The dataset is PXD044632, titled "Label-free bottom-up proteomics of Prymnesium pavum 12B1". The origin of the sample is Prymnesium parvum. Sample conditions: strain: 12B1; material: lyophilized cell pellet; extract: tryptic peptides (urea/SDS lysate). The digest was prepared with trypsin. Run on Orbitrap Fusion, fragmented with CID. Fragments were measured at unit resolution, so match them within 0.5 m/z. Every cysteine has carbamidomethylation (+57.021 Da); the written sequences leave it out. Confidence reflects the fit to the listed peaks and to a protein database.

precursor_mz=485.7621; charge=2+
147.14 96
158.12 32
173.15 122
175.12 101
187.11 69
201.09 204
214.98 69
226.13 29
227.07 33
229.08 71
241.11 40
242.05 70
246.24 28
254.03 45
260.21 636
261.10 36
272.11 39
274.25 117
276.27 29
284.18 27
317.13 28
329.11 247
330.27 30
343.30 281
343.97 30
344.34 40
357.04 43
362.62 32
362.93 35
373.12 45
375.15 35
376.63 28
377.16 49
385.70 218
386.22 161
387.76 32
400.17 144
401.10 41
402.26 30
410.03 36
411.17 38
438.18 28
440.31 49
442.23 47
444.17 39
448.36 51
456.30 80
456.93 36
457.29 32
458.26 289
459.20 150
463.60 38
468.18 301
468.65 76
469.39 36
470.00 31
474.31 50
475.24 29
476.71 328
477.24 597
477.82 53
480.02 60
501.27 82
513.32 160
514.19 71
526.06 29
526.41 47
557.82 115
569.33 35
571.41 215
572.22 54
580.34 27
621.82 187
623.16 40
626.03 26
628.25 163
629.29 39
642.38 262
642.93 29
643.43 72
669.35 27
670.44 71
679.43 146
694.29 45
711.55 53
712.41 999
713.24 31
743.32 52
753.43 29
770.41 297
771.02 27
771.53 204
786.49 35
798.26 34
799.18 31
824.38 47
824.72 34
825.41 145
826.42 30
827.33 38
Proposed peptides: {"AEQAIDPVK": 0.99}
PTMs: none | Calculated monoisotopic mass: 969.5131 Da | Mass error: -3.6 ppm | Matched intensity: 36% | Protein: EF-hand domain-containing protein (AB1Y20_008507, A0AB34ITA6) | Protein positions: 550-558 | Taxon: Prymnesium parvum | Measured neutral mass: 969.510 Da | Stretches of unproven order: A1-E2
Labelled peaks:
147.14 y1
173.15 a2
201.09 b2
246.24 y2
329.11 b3
343.30 y3
385.70 y7 2+
400.17 b4
401.10 b4 isotope
458.26 y4
477.24 precursor-H2O 2+
513.32 b5
514.19 b5 isotope
571.41 y5
572.22 y5 isotope
628.25 b6
629.29 b6 isotope
642.38 y6
753.43 y7-NH3
770.41 y7
824.38 b8